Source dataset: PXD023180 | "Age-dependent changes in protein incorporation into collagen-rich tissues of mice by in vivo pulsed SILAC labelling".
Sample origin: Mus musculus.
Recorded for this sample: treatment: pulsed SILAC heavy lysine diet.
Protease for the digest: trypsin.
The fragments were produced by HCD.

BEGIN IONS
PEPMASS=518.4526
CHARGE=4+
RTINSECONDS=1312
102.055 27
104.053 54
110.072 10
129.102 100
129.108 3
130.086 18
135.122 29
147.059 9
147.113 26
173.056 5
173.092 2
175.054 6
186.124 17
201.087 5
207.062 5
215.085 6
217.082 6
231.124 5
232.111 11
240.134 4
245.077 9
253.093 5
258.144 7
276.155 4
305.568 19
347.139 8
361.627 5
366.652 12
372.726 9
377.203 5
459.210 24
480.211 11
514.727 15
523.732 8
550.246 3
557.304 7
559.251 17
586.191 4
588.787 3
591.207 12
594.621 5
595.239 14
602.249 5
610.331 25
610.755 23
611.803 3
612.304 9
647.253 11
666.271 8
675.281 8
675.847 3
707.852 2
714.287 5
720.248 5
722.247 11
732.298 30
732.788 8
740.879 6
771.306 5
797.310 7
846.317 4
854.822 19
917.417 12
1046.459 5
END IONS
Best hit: MCKDEDECAEGKHDCTEK
Certainty: very strong
Lower-ranked matches: n/a
Modified residues: none | Calculated monoisotopic mass: 2069.7799 Da | Precursor error: +0.7 ppm | Bond coverage: 15 of 17 | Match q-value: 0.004 | From protein: Fibrillin-1 (Fbn1, Q61554) | Residues: 2246-2263 | Taxon: Mus musculus | Neutral mass: 2069.781 Da | Order taken from the database: C2-K3, G11-K12
Fragment matches:
102.055	immonium E
104.053	immonium M
110.072	immonium H
129.102	y1-H2O
130.086	y1-NH3
147.059	int(CA-CO)
147.113	y1
173.092	int(AE-CO)
175.054	int(CA)
186.124	int(GK)
201.087	int(AE)
207.062	a2
217.082	int(DE-CO)
232.111	int(CK)
245.077	int(DE)
253.093	int(HD)
258.144	y2-H2O
276.155	y2
347.139	int(CKD)
361.627	b6²⁺
366.652	y6²⁺
377.203	y3
459.210	y8²⁺
480.211	y4
514.727	y9-H2O²⁺
523.732	y9²⁺
550.246	y10-H2O²⁺
559.251	y10²⁺
595.239	y5
610.755	y11²⁺
647.253	y17³⁺
666.271	y12-H2O²⁺
675.281	y12²⁺
714.287	y6-H2O
722.247	b6
732.298	y6
732.788	y13²⁺
797.310	y14²⁺
846.317	y15-NH3²⁺
854.822	y15²⁺
917.417	y8
1046.459	y9